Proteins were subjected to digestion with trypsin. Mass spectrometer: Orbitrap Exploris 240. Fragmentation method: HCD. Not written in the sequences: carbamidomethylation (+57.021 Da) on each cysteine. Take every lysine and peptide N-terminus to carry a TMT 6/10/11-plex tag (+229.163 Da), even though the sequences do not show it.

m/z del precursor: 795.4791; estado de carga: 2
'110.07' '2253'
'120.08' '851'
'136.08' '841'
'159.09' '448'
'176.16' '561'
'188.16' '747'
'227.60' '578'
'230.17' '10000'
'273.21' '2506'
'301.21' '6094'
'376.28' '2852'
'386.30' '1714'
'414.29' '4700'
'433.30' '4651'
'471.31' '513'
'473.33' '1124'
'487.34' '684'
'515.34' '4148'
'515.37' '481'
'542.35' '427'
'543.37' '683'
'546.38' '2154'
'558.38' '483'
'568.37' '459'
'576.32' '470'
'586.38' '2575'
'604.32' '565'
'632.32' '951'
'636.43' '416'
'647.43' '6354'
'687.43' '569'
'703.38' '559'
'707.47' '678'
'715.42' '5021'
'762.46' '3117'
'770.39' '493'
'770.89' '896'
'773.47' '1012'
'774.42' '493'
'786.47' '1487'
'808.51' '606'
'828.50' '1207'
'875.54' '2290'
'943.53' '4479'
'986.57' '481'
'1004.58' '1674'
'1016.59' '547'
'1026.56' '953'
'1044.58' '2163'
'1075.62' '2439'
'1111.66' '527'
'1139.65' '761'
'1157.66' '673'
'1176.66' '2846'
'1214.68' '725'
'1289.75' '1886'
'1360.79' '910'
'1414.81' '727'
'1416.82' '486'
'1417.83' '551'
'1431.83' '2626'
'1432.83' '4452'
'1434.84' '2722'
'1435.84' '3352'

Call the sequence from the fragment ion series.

Since the precursor at m/z 795.4791 has charge 2+, its neutral mass is 1588.944 Da.

y-ion ladder, read starting at the C-terminus, from H2O plus a proton (19.018):
y1 376.28: +357.26 = K(+229.16)
y2 433.30: +57.02 = G
y3 546.38: +113.08 = L/I
y4 647.43: +101.05 = T
y5 762.46: +115.03 = D
y6 875.54: +113.08 = L/I
y7 1004.58: +129.04 = E
y8 1075.62: +71.04 = A
y9 1176.66: +101.04 = T
y10 1289.75: +113.09 = L/I
Difference between MH+ and the last y ion: 300.20 = A with the terminal +229.16

b ladder, starting at 1.007 for a proton, read from the N-terminus:
b1 301.21: +300.20 = A with the terminal +229.16
b2 414.29: +113.08 = L/I
b3 515.34: +101.05 = T
b4 586.38: +71.04 = A
b5 715.42: +129.04 = E
b6 828.50: +113.08 = L/I
b7 943.53: +115.03 = D
b8 1044.58: +101.05 = T
b9 1157.66: +113.08 = L/I
b10 1214.68: +57.02 = G
Delta mass, final b ion to full peptide (MH+ minus water): 357.26 = K(+229.16)

The matched peptide is ALTAELDTLGK, calculated mass 1588.944 Da. Telling L from I takes more than these masses.

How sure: confident
Peak assignments:
230.17	cleaved tag
647.43	y4
301.21	b1
715.42	b5
414.29	b2
433.30	y2
943.53	b7
515.34	b3
762.46	y5
376.28	y1
1176.66	y9
586.38	b4
273.21	a1
1075.62	y8
875.54	y6
1044.58	b8
546.38	y3
1289.75	y10
386.30	a2
1004.58	y7
786.47	prec-18^2+
828.50	b6
1026.56	b8-18
1139.65	b9-18
1214.68	b10
487.34	a3
1157.66	b9
687.43	a5
1016.59	a8
558.38	a4
986.57	y7-18
568.37	b4-18